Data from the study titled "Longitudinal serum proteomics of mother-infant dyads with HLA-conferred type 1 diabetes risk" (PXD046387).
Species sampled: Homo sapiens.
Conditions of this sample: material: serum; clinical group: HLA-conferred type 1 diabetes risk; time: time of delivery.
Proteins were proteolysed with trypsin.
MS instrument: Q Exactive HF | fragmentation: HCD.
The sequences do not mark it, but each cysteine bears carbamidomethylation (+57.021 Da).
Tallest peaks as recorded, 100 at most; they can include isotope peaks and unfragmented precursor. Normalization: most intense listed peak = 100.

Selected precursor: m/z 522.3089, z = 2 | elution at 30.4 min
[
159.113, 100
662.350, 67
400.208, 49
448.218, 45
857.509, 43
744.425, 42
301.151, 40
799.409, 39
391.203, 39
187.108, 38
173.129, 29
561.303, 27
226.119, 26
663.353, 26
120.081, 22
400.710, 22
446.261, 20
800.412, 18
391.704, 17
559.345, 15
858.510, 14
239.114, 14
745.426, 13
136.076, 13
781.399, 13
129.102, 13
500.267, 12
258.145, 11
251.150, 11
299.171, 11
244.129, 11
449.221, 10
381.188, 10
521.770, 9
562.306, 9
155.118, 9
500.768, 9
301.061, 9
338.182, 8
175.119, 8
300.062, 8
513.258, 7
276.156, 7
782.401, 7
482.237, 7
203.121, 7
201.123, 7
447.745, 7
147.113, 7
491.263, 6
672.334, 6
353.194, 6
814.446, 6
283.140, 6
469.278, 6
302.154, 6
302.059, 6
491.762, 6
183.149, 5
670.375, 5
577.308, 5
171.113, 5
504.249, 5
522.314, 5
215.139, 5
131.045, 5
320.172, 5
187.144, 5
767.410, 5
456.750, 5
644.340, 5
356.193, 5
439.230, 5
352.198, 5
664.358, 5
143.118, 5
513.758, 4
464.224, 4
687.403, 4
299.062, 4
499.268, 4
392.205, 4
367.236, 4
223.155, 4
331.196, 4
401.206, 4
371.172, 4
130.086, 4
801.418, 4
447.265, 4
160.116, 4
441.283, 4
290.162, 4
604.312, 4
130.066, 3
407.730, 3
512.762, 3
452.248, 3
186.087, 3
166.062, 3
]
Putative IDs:
* SVLGQLGIT[Formyl]K [0.90]
Modifications: formylation on T9; Molecular formula: C46H82N12O15; Calculated mass: 1042.6023 Da; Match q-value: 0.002; Organism: Homo sapiens; Residues the ladder does not order: S1-V2, G7-I8
Peak annotations:
129.102: y1-H2O
130.086: y1-NH3
147.113: y1
159.113: a2
160.116: a2 13C
187.108: b2
258.145: y2-H2O
276.156: y2
299.171: internal LGQ
356.193: internal GQLG
446.261: y4
447.265: y4 13C
559.345: y5
670.375: y6-NH3
687.403: y6
744.425: y7
745.426: y7 13C
857.509: y8
858.510: y8 13C